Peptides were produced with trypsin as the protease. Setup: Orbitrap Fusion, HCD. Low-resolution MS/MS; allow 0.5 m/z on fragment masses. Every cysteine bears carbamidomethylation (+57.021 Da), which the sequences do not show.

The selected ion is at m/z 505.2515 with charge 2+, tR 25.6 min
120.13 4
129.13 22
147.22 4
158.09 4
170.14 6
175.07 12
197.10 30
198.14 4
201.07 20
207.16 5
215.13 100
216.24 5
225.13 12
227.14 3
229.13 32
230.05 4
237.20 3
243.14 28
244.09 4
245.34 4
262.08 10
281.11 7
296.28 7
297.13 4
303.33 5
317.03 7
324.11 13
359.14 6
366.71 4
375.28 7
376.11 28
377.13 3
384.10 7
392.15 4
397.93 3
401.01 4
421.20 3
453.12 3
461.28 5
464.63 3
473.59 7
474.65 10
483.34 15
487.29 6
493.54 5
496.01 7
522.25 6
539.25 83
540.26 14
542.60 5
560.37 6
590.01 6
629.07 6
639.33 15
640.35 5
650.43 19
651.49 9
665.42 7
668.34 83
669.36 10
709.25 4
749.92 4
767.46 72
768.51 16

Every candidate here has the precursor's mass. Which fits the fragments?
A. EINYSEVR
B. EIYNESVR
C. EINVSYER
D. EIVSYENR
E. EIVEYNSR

E.

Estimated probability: 99%
Fragment assignments: 158.09 (y1-NH3) | 175.07 (y1) | 215.13 (a2) | 225.13 (b2-H2O) | 243.14 (b2) | 262.08 (y2) | 324.11 (b3-H2O) | 359.14 (y3-NH3) | 376.11 (y3) | 377.13 (y3 iso1) | 522.25 (y4-NH3) | 539.25 (y4) | 540.26 (y4 iso1) | 668.34 (y5) | 669.36 (y5 iso1) | 767.46 (y6) | 768.51 (y6 iso1)